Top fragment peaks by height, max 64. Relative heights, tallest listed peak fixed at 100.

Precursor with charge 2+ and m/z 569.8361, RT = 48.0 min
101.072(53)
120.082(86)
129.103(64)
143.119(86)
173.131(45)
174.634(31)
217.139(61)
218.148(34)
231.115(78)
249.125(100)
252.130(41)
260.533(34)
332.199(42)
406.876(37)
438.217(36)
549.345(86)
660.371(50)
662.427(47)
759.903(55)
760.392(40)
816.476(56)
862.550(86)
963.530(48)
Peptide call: EFSLLAFLAK, probability 0.90
Formula: C56H87N11O14
Calculated monoisotopic mass: 1137.6434 Da
Precursor mass error: +12.5 ppm
Matched intensity: 42%
Bond coverage: 4 of 9
Order not fixed by the main ion series: E1-F2, S3-L4, A6-L8, A9-K10
Identified fragments:
218.148  y2
549.345  y5
662.427  y6
862.550  y8
129.103  y1-H2O
249.125  a2
332.199  LAF internal
120.082  F immonium

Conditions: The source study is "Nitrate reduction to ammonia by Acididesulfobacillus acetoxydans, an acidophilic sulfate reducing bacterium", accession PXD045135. Taxon: Acididesulfobacillus acetoxydans. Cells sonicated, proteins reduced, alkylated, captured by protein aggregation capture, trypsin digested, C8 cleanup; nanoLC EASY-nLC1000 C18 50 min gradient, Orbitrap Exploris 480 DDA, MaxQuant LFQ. Experimental condition: strain: DSM 29876; material: cells; medium: anoxic basal medium with glycerol and yeast extract; time: mid-exponential phase; treatment: nitrate as electron acceptor (20 mM nitrate). Digestion was done with trypsin. Spectra were recorded on Orbitrap Exploris 480 using HCD fragmentation.